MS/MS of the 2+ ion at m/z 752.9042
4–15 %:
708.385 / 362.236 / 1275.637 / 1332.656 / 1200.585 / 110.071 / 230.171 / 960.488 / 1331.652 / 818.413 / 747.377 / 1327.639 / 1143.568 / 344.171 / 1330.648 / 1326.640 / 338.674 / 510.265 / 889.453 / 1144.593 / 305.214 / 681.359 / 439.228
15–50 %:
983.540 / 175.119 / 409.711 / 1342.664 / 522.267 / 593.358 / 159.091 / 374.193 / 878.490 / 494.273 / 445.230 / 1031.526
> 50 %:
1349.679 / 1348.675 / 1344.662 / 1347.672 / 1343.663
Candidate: [TMTpro]-GC[Carbamidomethyl]PGAAAAALWR
Match confidence: 0.99
Modifications: a TMTpro tag on the N-terminus and carbamidomethylation on C2 | Molecular formula: C60[13C]7H106N18[15N]2O17S | Error: -0.2 ppm | Share of listed intensity explained: 26% | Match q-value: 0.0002 | From protein: NAD-dependent protein deacetylase sirtuin-1 (SIRT1, Q96EB6) | Protein positions: 66-77 | Measured neutral mass: 1503.794 Da
What each peak is: 159.09 -> imm. W, 175.12 -> y1+, 305.21 -> tag ion, 344.17 -> y2-NH3+, 362.24 -> b1+, 439.23 -> int PGAAAA, 494.27 -> a2+, 522.27 -> b2+, 747.38 -> b5+, 818.41 -> b6+, 889.45 -> b7+, 960.49 -> b8+, 983.54 -> y10+, 1031.53 -> b9+, 1143.57 -> y11+

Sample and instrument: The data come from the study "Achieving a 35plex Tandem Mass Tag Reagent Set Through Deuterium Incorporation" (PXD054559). The sample is from Homo sapiens. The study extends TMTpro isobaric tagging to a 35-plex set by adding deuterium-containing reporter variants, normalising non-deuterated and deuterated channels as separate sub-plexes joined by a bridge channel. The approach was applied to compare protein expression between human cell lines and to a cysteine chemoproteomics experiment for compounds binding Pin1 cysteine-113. Experimental condition: material: cells. Digestion: trypsin. How were the ions fragmented? By HCD.